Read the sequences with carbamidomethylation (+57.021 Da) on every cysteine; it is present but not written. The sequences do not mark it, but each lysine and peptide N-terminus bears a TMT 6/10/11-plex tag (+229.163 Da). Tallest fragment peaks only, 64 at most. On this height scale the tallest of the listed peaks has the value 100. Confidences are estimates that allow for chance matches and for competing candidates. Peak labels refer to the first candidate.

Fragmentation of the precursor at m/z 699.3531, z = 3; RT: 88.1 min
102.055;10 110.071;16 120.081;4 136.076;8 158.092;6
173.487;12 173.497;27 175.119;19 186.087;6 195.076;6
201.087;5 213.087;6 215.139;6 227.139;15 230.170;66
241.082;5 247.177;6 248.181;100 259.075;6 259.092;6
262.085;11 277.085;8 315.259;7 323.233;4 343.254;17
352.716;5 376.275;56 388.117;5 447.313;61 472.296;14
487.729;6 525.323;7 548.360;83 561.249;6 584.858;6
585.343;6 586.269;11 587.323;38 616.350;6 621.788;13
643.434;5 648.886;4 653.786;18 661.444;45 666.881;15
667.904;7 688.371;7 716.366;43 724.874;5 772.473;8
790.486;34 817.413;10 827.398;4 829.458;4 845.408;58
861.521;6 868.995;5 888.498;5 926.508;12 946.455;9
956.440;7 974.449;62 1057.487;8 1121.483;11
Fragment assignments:
- y1, 376.275
- y2, 447.313
- y3, 548.360
- y4, 661.444
- y5, 790.486
- y6, 861.521
- b1, 343.254
- b2, 472.296
- b3, 587.323
- b4, 716.366
- b5, 845.408
- b6, 974.449
- b7, 1121.483
- y4-H2O, 643.434
- y5-H2O, 772.473
- b5-H2O, 827.398
- b6-H2O, 956.440
- b7-CH4SO, 1057.487
- a1, 315.259
- a4, 688.371
- a5, 817.413
- a6, 946.455
- int(NA-CO), 158.092
- int(NA), 186.087
- int(AE), 201.087
- int(LT), 215.139
- int(EE-H2O), 241.082
- int(EM[Oxidation]-H2O), 259.075
- int(EE), 259.092
- int(M[Oxidation]N), 262.085
- int(EM[Oxidation]), 277.085
- immonium E, 102.055
- cleaved tag, 230.170
Match: LEDEEEM[Oxidation]NAELTAK
Certainty: high, 99%
Other candidates: none found
Bonds covered: 13 of 13 | Precursor neutral mass: 2095.037 Da

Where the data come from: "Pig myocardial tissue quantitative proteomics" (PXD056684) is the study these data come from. Derived from Sus scrofa domesticus. Experimental condition: strain: Large White; material: myocardial tissue. Digestion of the proteins employed trypsin. Spectra from Orbitrap Fusion, fragmentation method HCD.